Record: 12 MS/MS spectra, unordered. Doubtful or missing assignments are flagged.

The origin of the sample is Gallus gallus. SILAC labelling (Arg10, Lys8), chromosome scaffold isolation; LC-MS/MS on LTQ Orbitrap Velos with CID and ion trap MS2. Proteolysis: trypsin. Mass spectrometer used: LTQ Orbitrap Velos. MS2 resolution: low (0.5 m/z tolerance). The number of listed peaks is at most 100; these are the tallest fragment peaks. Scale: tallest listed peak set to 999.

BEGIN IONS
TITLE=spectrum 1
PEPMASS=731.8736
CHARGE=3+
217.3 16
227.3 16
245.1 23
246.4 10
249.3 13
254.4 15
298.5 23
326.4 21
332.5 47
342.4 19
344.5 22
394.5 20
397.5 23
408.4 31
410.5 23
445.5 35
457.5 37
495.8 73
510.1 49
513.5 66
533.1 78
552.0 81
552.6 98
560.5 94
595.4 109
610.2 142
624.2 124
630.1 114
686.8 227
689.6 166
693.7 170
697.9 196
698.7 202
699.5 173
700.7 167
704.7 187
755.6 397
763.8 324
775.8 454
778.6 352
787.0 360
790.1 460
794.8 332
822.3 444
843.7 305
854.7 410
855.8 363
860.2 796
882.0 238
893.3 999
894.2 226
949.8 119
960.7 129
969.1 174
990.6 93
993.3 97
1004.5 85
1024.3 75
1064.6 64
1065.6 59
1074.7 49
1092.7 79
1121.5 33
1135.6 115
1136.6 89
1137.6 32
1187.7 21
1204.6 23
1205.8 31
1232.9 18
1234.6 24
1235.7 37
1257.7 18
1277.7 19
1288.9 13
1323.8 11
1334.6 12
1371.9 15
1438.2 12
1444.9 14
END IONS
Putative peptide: unidentified
Measured neutral mass: 2192.599 Da

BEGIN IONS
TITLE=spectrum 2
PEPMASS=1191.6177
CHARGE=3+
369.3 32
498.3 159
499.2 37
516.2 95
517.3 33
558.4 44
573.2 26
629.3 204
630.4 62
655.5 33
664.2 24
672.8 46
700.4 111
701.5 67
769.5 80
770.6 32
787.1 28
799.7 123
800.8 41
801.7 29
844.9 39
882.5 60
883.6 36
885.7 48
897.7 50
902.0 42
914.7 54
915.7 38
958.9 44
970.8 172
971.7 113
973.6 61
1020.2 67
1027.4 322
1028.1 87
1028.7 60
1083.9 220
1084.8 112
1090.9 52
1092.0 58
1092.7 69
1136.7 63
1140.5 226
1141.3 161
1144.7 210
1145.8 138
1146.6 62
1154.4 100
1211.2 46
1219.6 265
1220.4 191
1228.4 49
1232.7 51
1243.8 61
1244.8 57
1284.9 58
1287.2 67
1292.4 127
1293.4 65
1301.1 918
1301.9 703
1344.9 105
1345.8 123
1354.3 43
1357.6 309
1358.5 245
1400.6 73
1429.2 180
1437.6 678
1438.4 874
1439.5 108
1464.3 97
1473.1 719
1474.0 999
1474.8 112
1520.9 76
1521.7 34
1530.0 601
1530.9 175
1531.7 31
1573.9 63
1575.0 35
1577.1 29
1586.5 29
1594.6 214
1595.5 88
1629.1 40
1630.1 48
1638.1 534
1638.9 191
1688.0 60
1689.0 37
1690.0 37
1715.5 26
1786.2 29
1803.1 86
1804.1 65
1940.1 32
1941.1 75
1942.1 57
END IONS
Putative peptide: (+42.01)-ASVSELAC(+57.02)IYSALILHDDEVTVTEDKINALIK
Confidence: 99%
Precursor mass error: -0.5 ppm
Measured neutral mass: 3571.831 Da
Order not fixed by the main ion series: A1-E5, S11-A12, E19-V20, T23-E24, K26-I27, N28-K32
What each peak is: {"b5-H2O+": 498.3, "b5-H2O+ iso1": 499.2, "b5+": 516.2, "b5+ iso1": 517.3, "y5+": 558.4, "b6+": 629.3, "b6+ iso1": 630.4, "b7+": 700.4, "y14++": 787.1, "y7+": 799.7, "y7+ iso1": 800.8, "y16++": 902.0, "y8+": 914.7, "y8+ iso1": 915.7, "y17++": 970.8, "b9+": 973.6, "y18++": 1027.4, "y19++": 1083.9, "b10+": 1136.7, "y20++": 1140.5, "y10+": 1144.7, "y10+ iso1": 1145.8, "y22++": 1219.6, "y11+": 1243.8, "y11+ iso1": 1244.8, "y23++": 1301.1, "y12+": 1344.9, "y24++": 1357.6, "y25++": 1437.6, "y26++": 1473.1, "y15+": 1688.0, "y15+ iso1": 1689.0, "y16+": 1803.1, "y16+ iso1": 1804.1, "y17+": 1940.1}

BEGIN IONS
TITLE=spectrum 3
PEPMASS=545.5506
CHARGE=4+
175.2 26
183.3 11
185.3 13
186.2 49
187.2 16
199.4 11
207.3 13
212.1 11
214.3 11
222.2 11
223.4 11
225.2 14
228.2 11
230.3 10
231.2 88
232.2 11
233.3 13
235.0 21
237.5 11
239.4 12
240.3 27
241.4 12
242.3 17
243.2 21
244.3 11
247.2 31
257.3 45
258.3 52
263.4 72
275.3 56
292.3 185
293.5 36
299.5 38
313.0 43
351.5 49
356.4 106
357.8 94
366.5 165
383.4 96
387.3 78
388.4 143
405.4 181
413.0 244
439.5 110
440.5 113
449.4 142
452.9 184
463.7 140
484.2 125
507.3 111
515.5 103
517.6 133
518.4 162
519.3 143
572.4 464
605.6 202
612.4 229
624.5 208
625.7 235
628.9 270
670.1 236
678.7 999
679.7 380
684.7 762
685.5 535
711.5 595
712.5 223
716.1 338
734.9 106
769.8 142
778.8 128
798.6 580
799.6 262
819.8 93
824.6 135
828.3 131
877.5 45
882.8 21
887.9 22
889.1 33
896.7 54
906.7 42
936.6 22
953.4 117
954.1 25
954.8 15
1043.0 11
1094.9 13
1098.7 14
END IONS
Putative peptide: KGQGLKHFAMQELSVHLQK
Confidence: 99%
Precursor mass error: +0.1 ppm
Measured neutral mass: 2178.173 Da
Order not fixed by the main ion series: Q3-K6, F8-M10, Q11-E12, Q18-K19
What each peak is: {"b2+": 186.2, "y2-H2O+": 257.3, "y2-NH3+": 258.3, "y4++": 263.4, "y2+": 275.3, "y5++": 313.0, "y6++": 356.4, "y3+": 388.4, "y7++": 413.0, "b12+++": 452.9, "b5+ or b9++": 484.2, "y4-H2O+": 507.3, "b6+": 612.4, "y5+": 624.5, "b12++ or b18+++": 678.7, "y18+++": 684.7, "y6+": 711.5, "y6+ iso1": 712.5, "y12++": 716.1, "b13++": 734.9, "b14++": 778.8, "y7+": 824.6, "b15++": 828.3, "y8-NH3+": 936.6, "b17++ or y8+": 953.4, "b10+": 1098.7}

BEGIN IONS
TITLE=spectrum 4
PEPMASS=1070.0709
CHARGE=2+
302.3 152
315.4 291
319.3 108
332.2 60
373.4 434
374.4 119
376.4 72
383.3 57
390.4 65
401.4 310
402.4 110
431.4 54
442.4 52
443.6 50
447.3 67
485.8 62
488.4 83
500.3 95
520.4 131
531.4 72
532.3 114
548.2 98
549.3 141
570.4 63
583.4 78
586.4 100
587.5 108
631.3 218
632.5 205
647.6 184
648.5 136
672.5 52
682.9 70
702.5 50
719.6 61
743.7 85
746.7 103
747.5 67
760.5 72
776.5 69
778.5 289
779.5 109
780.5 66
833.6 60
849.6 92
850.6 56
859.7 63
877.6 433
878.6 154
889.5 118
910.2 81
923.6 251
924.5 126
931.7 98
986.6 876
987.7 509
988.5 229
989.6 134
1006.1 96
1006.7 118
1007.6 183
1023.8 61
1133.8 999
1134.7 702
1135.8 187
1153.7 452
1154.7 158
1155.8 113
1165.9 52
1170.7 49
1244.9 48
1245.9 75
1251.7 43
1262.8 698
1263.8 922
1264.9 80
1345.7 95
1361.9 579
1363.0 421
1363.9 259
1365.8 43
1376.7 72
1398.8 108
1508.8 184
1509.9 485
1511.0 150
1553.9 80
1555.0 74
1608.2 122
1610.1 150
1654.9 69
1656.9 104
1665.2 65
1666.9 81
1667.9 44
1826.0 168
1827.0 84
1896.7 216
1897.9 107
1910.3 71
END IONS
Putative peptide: VMPFGVFVEFPFGVTGLAPK
Confidence: 99%
Precursor mass error: -0.1 ppm
Measured neutral mass: 2138.127 Da
Order not fixed by the main ion series: V1-G5, F12-V14, G16-L17, A18-K20
What each peak is: {"y3+": 315.4, "a4+": 447.3, "b5+": 532.3, "y6+": 586.4, "b6+": 631.3, "y13-H2O++": 672.5, "b7-H2O+": 760.5, "b7+": 778.5, "b7+ iso1": 779.5, "a8+": 849.6, "b8+": 877.6, "b8+ iso1": 878.6, "y9+": 889.5, "y10+": 986.6, "y10+ iso1": 987.7, "b9+": 1006.7, "y11+": 1133.8, "y11+ iso1": 1134.7, "b10+": 1153.7, "b10+ iso1": 1154.7, "y12-H2O+": 1244.9, "y12-NH3+": 1245.9, "y12+": 1262.8, "y13+": 1361.9, "y13+ iso1": 1363.0, "y14+": 1508.8, "b14+": 1553.9, "b14+ iso1": 1555.0, "b15+": 1654.9}

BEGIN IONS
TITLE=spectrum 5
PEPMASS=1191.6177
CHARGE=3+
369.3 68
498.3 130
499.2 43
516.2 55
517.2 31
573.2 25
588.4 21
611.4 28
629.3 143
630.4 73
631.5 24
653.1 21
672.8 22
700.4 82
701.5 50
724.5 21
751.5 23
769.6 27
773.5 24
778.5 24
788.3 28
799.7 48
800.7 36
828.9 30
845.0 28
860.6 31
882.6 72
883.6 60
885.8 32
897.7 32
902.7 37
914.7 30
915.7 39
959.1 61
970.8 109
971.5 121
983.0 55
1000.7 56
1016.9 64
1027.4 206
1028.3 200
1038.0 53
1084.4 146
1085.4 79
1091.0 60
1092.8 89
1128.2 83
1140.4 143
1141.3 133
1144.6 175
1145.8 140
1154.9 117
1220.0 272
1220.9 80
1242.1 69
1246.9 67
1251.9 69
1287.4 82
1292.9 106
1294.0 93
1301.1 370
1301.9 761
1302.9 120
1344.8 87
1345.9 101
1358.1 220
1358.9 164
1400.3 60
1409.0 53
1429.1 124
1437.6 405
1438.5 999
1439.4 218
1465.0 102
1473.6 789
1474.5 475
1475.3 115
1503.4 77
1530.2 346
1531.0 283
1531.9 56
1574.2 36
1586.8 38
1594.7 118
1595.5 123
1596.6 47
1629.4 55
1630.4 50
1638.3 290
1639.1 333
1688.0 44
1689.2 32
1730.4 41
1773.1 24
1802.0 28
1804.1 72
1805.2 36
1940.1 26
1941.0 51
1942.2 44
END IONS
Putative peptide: (+42.01)-ASVSELAC(+57.02)IYSALILHDDEVTVTEDKINALIK
Confidence: 99%
Precursor mass error: -0.5 ppm
Measured neutral mass: 3571.831 Da
Order not fixed by the main ion series: S2-E5, C8-I9, Y10-A12, H16-D17, D18-V20, T21-V22, T23-E24, K26-K32
What each peak is: {"b4-H2O+": 369.3, "b5-H2O+": 498.3, "b5-H2O+ iso1": 499.2, "b5+": 516.2, "b6-H2O+": 611.4, "b6+": 629.3, "b6+ iso1": 630.4, "b7+": 700.4, "y7+": 799.7, "y8+": 914.7, "y17++": 970.8, "y18++": 1027.4, "y20++": 1140.4, "y10+": 1144.6, "y10+ iso1": 1145.8, "y23++": 1301.1, "y12+": 1344.8, "y25++": 1437.6, "y15+": 1688.0, "y15+ iso1": 1689.2, "y31++": 1730.4, "y17+": 1940.1}

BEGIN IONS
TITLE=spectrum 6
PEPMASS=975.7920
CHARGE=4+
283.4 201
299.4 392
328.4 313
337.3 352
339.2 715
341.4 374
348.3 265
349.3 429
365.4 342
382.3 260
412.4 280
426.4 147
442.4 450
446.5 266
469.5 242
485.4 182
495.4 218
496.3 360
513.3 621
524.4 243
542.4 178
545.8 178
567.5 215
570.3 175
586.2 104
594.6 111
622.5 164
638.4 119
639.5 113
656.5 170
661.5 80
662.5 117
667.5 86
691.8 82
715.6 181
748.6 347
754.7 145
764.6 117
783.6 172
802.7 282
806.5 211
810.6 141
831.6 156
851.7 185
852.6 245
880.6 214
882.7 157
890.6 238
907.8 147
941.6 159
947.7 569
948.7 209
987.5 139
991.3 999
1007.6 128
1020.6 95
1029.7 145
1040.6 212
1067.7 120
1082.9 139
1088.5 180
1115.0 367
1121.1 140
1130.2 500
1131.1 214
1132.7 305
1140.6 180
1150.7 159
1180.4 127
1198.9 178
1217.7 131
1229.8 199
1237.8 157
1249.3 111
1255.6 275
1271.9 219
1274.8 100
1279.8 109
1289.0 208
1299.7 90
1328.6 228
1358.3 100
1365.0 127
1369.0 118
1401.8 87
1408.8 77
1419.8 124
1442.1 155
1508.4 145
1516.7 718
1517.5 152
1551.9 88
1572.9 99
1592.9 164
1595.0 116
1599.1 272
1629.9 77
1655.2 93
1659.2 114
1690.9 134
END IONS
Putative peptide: TLLNAPATSPLAEIDISNVSELLVDLTRPSGLRPQAK
Confidence: 80%
Other possibilities: other, probability 20%
Measured neutral mass: 3899.139 Da
What each peak is: {"b3+": 328.4, "b7++": 341.4, "b4+": 442.4, "b5-H2O+": 495.4, "b5-NH3+": 496.3, "b5+": 513.3, "y12++": 662.5, "y16++": 882.7, "y26+++": 941.6, "y32+++": 1130.2, "b12-H2O+": 1132.7, "y21++": 1140.6, "b12+": 1150.7, "b13+": 1279.8, "y28++": 1516.7, "b31++": 1595.0, "b17-NH3+": 1690.9}

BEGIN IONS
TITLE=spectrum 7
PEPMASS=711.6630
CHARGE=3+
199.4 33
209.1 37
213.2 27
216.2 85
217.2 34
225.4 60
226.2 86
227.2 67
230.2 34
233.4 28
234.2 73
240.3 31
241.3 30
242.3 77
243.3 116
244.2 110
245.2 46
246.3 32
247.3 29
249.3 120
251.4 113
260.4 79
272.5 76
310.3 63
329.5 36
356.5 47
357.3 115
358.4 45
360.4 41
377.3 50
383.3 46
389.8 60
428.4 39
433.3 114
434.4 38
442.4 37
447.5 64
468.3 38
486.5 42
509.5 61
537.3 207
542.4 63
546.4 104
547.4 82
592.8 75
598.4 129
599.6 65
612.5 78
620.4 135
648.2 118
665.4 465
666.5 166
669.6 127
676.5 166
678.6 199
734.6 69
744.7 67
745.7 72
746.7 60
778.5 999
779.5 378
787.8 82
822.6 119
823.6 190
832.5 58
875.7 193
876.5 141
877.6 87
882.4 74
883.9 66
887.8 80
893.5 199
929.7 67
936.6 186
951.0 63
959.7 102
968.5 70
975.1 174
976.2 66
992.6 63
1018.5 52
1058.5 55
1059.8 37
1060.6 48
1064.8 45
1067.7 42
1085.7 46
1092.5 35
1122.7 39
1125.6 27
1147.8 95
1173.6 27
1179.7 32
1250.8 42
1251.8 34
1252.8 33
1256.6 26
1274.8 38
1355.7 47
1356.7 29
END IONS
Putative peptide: TNSEEHISEDNVIQNFEK
Confidence: 65%
Other possibilities: other, probability 35%
Measured neutral mass: 2131.967 Da
What each peak is: {"b2+": 216.2, "y4+": 537.3, "y5-NH3+": 648.2, "y5+": 665.4, "y5+ iso1": 666.5, "b12-H2O++": 669.6, "b12++": 678.6, "y6+": 778.5, "y6+ iso1": 779.5, "b16++": 929.7, "y16++": 959.7, "b11+": 1256.6, "b12+": 1355.7, "b12+ iso1": 1356.7}

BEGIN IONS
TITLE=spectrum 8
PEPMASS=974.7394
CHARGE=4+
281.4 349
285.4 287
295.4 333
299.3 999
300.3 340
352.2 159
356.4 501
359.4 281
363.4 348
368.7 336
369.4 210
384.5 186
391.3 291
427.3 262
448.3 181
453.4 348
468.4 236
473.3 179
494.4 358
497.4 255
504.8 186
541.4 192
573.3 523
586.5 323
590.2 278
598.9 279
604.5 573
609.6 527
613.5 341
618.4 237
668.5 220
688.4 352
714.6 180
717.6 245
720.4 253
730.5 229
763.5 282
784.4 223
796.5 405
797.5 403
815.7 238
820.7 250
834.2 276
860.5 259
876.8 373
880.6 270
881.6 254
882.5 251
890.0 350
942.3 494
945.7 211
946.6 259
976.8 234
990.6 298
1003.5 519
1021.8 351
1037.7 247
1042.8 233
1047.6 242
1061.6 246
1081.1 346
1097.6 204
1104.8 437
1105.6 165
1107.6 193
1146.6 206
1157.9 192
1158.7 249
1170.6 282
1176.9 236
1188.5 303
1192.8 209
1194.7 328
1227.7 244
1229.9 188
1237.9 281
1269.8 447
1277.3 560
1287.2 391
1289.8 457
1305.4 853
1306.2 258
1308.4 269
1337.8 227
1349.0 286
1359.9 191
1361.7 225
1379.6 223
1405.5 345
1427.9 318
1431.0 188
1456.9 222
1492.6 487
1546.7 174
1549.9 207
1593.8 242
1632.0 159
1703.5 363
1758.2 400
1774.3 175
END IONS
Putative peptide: TSDHHLWVISGKDDPAYPLIGHEHPFSIALNC(+57.02)LR
Confidence: 60%
Other possibilities: other, probability 40%
Measured neutral mass: 3894.928 Da
What each peak is: {"y3+": 448.3, "b14++": 796.5, "b16++": 880.6, "y8+": 946.6, "y19++": 1104.8, "b12+": 1361.7, "y12+": 1456.9, "y13+": 1593.8}

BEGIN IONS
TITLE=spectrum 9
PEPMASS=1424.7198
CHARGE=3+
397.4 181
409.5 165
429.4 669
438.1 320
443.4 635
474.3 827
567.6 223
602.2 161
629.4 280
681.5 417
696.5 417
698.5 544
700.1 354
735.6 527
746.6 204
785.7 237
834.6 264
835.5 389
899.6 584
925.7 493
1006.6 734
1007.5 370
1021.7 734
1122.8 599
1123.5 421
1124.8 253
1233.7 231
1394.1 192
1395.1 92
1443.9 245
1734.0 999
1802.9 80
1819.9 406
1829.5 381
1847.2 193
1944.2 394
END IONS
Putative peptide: IEIENVPC(+57.02)EFVLNFDPHYPIILGGLGNSEGNVGYVQLR
Confidence: 55%
Other possibilities: other, probability 45%
Measured neutral mass: 4271.138 Da
What each peak is: {"b6+": 698.5, "y6+": 735.6, "y7+": 834.6, "b12+": 1443.9, "b15-NH3+": 1802.9, "b15+": 1819.9}

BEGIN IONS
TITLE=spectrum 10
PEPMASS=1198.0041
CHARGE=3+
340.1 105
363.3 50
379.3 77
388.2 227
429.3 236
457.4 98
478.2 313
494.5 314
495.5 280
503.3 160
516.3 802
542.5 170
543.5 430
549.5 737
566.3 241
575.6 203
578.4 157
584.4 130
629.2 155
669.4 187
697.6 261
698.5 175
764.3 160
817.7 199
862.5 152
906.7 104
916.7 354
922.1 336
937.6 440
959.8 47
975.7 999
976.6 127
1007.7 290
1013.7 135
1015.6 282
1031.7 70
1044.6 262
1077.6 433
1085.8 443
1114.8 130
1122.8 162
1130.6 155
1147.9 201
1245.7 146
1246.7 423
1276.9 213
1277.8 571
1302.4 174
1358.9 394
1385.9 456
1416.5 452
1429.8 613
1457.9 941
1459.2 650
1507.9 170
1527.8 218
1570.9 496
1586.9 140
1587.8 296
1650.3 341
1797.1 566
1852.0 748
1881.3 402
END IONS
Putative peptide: FMPVSSLVIGVDLVPIKPIPNVVTLQEDITTEK
Confidence: 55%
Other possibilities: other, probability 45%
Measured neutral mass: 3590.990 Da
What each peak is: {"b4-H2O+": 457.4, "y4+": 478.2, "b10-H2O+": 1013.7, "b10+": 1031.7, "b11+": 1130.6, "b12+": 1245.7, "y11+": 1276.9, "b13+": 1358.9, "b14+": 1457.9, "y14+": 1586.9, "b31-H2O++": 1650.3, "y16+": 1797.1}

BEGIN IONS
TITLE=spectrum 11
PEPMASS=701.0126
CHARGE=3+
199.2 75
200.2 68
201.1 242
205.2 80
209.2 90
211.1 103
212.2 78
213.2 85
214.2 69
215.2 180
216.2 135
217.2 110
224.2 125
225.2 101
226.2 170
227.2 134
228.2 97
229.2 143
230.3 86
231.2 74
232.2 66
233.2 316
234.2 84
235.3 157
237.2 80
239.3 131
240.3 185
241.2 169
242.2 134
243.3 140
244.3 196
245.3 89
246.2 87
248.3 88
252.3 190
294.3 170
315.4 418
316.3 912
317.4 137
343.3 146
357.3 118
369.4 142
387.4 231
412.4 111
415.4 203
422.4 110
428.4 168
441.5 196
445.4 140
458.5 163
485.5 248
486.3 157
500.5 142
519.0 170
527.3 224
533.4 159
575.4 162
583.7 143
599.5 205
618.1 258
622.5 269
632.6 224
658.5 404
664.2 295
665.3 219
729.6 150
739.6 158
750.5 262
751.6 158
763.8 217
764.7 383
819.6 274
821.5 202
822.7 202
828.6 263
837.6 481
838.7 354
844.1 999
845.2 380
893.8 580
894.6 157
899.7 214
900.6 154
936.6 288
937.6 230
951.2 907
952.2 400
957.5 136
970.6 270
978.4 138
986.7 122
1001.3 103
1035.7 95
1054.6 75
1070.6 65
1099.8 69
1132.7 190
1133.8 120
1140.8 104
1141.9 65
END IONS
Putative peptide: SLDVC(+57.02)TVENIHSGISQVDK
Confidence: 55%
Other possibilities: other, probability 45%
Measured neutral mass: 2100.016 Da
What each peak is: {"b2+": 201.1, "b3+": 316.3, "y3-H2O+": 343.3, "b4+": 415.4, "b5+": 575.4, "y11++": 599.5, "y12++": 664.2, "y14++ or b14++": 763.8, "y15++": 844.1, "y16++": 893.8, "y17++": 951.2, "y9+": 970.6, "b18++": 978.4}

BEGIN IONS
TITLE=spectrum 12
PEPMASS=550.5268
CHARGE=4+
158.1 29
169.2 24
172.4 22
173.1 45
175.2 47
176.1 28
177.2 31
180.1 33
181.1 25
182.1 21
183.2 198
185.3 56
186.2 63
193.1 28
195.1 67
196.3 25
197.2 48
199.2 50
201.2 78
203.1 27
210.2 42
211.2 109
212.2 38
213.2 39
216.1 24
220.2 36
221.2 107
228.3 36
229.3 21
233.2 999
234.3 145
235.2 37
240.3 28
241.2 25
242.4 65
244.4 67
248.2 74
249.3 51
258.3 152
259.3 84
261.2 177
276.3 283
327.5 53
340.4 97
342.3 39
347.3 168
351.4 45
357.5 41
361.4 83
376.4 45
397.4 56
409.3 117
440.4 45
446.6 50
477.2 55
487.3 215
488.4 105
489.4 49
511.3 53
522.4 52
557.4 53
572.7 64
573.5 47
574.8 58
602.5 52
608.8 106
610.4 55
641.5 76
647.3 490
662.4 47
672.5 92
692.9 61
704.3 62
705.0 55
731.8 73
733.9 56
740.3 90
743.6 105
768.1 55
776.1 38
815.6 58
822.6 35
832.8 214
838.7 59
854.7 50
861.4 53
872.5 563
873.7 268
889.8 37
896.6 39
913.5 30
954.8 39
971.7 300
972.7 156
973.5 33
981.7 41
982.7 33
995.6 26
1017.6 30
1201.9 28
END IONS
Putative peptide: none found
Measured neutral mass: 2198.078 Da